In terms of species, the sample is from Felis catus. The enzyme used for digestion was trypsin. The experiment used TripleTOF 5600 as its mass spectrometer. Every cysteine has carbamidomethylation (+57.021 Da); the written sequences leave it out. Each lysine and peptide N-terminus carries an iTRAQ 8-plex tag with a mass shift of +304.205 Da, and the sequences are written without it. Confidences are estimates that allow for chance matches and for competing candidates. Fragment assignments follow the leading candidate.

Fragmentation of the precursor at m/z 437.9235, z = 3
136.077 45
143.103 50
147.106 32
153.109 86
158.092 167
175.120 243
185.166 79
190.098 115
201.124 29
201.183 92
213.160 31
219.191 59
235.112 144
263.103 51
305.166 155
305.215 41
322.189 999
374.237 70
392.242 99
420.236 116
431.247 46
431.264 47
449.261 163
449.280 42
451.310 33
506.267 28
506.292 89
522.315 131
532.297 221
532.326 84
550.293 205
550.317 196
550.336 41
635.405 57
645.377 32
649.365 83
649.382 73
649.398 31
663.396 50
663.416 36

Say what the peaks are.
175.120 y1, 322.189 y2, 550.293 y4, 649.365 y5, 392.242 b1, 449.261 b2, 550.317 b3, 663.396 b4, 158.092 y1-NH3, 305.166 y2-NH3, 431.264 b2-H2O, 532.297 b3-H2O, 645.377 b4-H2O, 522.315 a3, 635.405 a4, 185.166 int(LV-CO), 213.160 int(LV), 263.103 int(DF)

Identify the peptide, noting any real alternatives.
SGTLVIDFR (99%)

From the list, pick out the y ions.
y1, y2, y4 and y5.

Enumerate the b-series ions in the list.
b1, b2, b3 and b4.

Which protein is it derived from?
Neurofascin (NFASC, A0ABI7YDU5), residues 281 to 289.